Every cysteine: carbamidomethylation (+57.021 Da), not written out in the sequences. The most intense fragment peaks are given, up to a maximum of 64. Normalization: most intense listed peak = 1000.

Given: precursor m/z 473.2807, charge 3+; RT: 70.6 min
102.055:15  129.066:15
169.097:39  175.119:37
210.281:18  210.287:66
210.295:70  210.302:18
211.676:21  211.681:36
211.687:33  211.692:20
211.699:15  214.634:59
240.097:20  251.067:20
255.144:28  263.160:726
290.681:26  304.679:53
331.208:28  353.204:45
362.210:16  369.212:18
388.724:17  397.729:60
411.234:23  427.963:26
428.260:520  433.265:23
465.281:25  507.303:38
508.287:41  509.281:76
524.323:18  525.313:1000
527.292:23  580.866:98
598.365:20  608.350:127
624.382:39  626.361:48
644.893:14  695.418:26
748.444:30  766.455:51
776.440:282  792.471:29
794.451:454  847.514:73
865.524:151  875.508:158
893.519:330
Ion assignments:
175.119 → y1 +R
331.208 → y3 +GV
428.260 → y4 +P
214.634 → y4 2+
525.313 → y5 +P
263.160 → y5 2+
624.382 → y6 +V
695.418 → y7 +A
792.471 → y8 +P
524.323 → y10 2+ +RV
580.866 → y11 2+ +L
644.893 → y12 2+ +Q
527.292 → b4
626.361 → b5 +V
362.210 → b6 2+ +P
794.451 → b7 +A
397.729 → b7 2+
893.519 → b8 +V
411.234 → y4-NH3
508.287 → y5-NH3
240.097 → b2-H2O
509.281 → b4-H2O
255.144 → b4-H2O 2+
608.350 → b5-H2O
304.679 → b5-H2O 2+
353.204 → b6-H2O 2+
776.440 → b7-H2O
388.724 → b7-H2O 2+
875.508 → b8-H2O
102.055 → a1
598.365 → a5
766.455 → a7
865.524 → a8
169.097 → int PA
Best candidate: EQLRVPAVPPGVR
Probability: 99%
Formula: C63H108N20O17; Precursor error: +0.1 ppm; Intensity explained: 89%; Bonds covered: 11 of 12; Source protein: DNA-directed RNA polymerase III subunit RPC5 (POLR3E, Q9NVU0); Organism: Homo sapiens; Observed mass: 1416.820 Da; Order not shown by the fragments: G11-V12

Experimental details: Taxonomy: Homo sapiens. Conditions of this sample: strain: U2OS; material: cells; extract: SUMO-modified peptides enriched; method: Q Exactive HF, unfractionated; fraction: unfractionated. Cleavage enzyme: trypsin. Peptides were fragmented with HCD.